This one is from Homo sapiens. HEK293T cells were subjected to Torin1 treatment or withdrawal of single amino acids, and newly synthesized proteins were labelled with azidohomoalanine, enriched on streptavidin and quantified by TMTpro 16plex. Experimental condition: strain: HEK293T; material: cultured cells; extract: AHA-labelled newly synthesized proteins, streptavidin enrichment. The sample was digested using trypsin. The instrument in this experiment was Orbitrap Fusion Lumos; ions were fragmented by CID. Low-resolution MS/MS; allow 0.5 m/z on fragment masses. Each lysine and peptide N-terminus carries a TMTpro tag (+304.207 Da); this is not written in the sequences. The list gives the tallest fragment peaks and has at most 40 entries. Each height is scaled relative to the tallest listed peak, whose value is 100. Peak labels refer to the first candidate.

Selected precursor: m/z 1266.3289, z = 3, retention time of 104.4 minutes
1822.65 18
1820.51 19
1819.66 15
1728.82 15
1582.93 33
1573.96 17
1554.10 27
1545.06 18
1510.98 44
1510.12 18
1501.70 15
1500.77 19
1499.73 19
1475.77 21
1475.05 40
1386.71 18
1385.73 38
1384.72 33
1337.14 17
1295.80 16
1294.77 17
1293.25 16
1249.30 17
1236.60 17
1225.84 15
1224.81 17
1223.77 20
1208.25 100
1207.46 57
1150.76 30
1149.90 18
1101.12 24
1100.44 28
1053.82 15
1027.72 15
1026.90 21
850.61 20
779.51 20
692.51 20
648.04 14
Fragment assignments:
* 692.51 = y4
* 779.51 = y5
* 850.61 = y6
* 1384.72 = y11
* 1499.73 = y12
* 1223.77 = b9
* 1294.77 = b10
* 648.04 = b10++
* 1100.44 = b18++
* 1149.90 = b19++
* 1207.46 = b20++
* 1510.12 = b26++
* 1500.77 = b26-H2O++
* 1224.81 = b9 13C
* 1295.80 = b10 13C
Putative peptide: LVSQTGPVHAPIFTMSVEVDGNSFEASGPSK
Confidence in the match: probable, 90%
Modifications: only the fixed ones | Molecular formula: C156[13C]14H268N38[15N]4O53S | Calculated mass: 3795.9639 Da | Error: +0.3 ppm | Bond coverage: 8 of 30 | Organism: Homo sapiens